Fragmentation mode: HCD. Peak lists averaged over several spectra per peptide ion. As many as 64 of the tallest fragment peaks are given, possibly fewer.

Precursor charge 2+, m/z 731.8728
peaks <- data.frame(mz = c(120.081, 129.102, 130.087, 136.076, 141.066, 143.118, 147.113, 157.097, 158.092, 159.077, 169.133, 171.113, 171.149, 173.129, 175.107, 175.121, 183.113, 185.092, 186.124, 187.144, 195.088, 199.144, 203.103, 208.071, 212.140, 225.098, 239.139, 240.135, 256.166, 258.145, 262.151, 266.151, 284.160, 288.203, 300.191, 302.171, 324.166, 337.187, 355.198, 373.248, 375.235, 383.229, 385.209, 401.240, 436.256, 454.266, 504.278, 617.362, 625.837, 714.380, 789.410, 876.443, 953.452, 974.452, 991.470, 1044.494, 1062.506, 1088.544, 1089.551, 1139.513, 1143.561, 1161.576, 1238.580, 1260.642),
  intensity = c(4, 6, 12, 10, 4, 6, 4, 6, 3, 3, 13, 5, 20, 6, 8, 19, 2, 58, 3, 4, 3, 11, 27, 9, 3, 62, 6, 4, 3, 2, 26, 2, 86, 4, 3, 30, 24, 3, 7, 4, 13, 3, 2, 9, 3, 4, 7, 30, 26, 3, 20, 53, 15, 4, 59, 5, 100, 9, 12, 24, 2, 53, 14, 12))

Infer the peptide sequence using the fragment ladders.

The precursor ion (m/z 731.8728, charge 2+) has a neutral mass of 1461.731 Da.

Beginning at water plus a proton (19.018), read the y ions from the C-terminus:
y1 175.121: +156.103 = R
y2 288.203: +113.082 = L/I
y3 375.235: +87.032 = S
y4 504.278: +129.043 = E
y5 617.362: +113.084 = L/I
y7 789.410: +172.048 = possibly D + G
y8 876.443: +87.033 = S
y9 991.470: +115.027 = D
y10 1062.506: +71.036 = A
y11 1161.576: +99.070 = V
y12 1260.642: +99.066 = V
Gap from the last y ion to MH+: 202.10 = possibly A + M, or C + V, or T + T

In the b series, reading runs from the N-terminus and begins at a proton (1.007):
b2 203.103: +202.096 = possibly A + M, or C + V, or T + T
b3 302.171: +99.068 = V
b4 401.240: +99.069 = V

Reading, N- to C-terminus: (202.096 Da)VVADS(172.048 Da)LESLR (unresolved stretches are given as masses). Read L as L or I.

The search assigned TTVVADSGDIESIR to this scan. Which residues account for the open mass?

202.096 Da is TT, whose residues add up to 202.095.
172.048 Da is GD, whose residues add up to 172.048.
Peptide mass: 1461.731 Da (calculated).

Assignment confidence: very high, 99%
Peak assignments: y(10) 1062.506 | b(3)-H2O 284.160 | y(9) 991.470 | b(2)-H2O 185.092 | y(11) 1161.576 | y(8) 876.443 | y(5) 617.362 | b(3) 302.171 | b(2) 203.103 | y(7) 789.410 | int VV-CO 171.149 | y(1) 175.121 | y(3) 375.235 | y(12) 1260.642 | int VV 199.144 | b(4) 401.240 | a(2) 175.107 | y(4) 504.278 | int VA-CO 143.118 | int VA 171.113 | y(10)-H2O 1044.494 | b(5)-H2O 454.266 | a(4) 373.248 | y(9)-NH3 974.452 | y(2) 288.203 | y(6)-H2O 714.380 | b(4)-H2O 383.229 | y(1)-NH3 158.092 | int TVV 300.191 | y(11)-H2O 1143.561 | int VVAD 385.209